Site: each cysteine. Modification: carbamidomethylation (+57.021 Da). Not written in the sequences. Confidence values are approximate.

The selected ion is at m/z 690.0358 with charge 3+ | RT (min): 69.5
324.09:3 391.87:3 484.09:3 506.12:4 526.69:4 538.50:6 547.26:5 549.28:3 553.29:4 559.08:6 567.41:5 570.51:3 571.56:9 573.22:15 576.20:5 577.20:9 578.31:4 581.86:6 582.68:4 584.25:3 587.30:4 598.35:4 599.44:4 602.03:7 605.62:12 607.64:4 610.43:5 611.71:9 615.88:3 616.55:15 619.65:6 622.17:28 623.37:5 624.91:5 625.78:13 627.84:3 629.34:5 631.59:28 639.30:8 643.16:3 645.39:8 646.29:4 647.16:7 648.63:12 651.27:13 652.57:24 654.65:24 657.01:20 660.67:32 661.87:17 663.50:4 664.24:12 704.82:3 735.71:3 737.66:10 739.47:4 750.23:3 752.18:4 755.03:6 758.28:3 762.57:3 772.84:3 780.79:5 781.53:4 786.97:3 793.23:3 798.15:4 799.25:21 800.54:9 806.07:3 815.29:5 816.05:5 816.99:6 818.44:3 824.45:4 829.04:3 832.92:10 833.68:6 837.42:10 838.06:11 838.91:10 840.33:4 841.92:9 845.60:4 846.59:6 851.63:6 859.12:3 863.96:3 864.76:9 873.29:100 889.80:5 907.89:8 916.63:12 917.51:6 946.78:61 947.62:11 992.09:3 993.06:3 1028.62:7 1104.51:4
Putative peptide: DTQRLGQPAHKAGLSLAFSA
Assignment confidence: secure, 99%
Mods: none
Formula: C90H146N28O28
Monoisotopic mass: 2067.0861 Da
Mass error: -0.3 ppm
Cleavages seen: 8 of 19
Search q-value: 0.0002
From protein: Non-selective voltage-gated ion channel (por1, Q9P544)
Residues: 263-282
Neutral mass: 2067.086 Da
Fragment annotation:
324.09  y3
799.25  b7
1104.51  b10
652.57  b12 2+
737.66  b14 2+
837.42  b16 2+
873.29  b17 2+
946.78  b18 2+
631.59  b18 3+
660.67  b19 3+
577.20  y6-H2O
578.31  y6-H2O iso1

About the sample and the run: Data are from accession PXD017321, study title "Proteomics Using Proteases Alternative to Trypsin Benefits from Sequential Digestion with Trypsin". Species sampled: Schizosaccharomyces pombe OY26. Experimental condition: strain: oy26; material: whole cell lysate; extract: in-gel digest with AspN. Proteins were subjected to digestion with Asp-N. Acquired on LTQ Orbitrap Elite with CID. Fragment m/z values are accurate only to about 0.5.